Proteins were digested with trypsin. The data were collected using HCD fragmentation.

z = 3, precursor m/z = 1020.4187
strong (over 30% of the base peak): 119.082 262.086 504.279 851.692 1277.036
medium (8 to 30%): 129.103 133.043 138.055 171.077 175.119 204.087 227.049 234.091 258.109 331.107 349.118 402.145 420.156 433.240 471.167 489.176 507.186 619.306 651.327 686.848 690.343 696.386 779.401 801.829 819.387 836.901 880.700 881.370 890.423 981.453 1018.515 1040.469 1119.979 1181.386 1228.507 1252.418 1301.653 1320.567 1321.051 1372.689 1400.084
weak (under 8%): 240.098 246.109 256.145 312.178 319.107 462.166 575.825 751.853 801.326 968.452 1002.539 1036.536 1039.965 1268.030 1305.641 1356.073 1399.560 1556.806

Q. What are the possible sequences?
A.
1. TC[Carbamidomethyl]SASPGC[Carbamidomethyl]C[Carbamidomethyl]GSMMGQDAPWKAEADAGGTAK [confident]

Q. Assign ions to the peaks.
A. y(1)-H2O = 129.103; immonium C(cam) = 133.043; a(2) = 234.091; SAS internal = 246.109; ADA internal = 258.109; b(2) = 262.086; C[Carbamidomethyl]SA internal = 319.107; b(3)-H2O = 331.107; b(3) = 349.118; b(4)-H2O = 402.145; b(4) = 420.156; y(5) = 433.240; b(5)-H2O = 489.176; y(6) = 504.279; b(5) = 507.186; y(7) = 619.306; y(13)²⁺ = 651.327; y(14)²⁺ = 686.848; y(8) = 690.343; y(9) = 819.387; y(17)²⁺ = 836.901; y(10) = 890.423; y(11) = 1018.515; y(21)²⁺ = 1039.965; y(21)²⁺ isotope = 1040.469; y(22)²⁺ = 1119.979; y(24)²⁺ = 1228.507; y(25)-H2O²⁺ = 1268.030; y(25)²⁺ = 1277.036; y(13) = 1301.653; y(27)²⁺ = 1356.073; y(14) = 1372.689

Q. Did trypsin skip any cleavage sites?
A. Missed cleavage count: 1; located after K20.

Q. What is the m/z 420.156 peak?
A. m/z 420.156 is due to b(4), that is, the first 4 residues (TCSA), charge 1+.

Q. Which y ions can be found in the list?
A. y5, y6, y7, y8, y9, y10, y11, y13, y14, y17, y21, y22, y24, y25 and y27.